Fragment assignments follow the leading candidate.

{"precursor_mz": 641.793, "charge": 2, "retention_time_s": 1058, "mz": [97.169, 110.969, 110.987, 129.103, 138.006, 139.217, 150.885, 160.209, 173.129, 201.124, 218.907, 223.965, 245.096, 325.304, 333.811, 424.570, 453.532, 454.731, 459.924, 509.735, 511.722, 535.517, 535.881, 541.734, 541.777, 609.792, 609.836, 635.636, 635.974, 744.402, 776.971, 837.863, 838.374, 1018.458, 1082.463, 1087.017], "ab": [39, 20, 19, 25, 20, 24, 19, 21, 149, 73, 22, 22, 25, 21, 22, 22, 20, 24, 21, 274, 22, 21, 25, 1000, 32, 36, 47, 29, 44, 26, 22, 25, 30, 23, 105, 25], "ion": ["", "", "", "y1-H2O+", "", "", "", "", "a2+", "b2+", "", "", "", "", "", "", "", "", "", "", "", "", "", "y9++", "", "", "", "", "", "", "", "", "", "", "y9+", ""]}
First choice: TVSGFC(+125.05)EMGVK 0.35
Measured neutral mass: 1281.571 Da

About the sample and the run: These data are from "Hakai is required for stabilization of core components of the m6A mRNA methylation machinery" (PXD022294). The sample is from Drosophila melanogaster. S2R+ cells depleted by dsRNA over 6 days, MG132 for 6 h before RIPA lysis; SILAC heavy/light lysates mixed 1:1, in-gel trypsin digestion, C18 StageTips; LC-MS/MS on Q Exactive Plus, MaxQuant quantification. Digestion protease: trypsin. Instrument: Q Exactive Plus, HCD.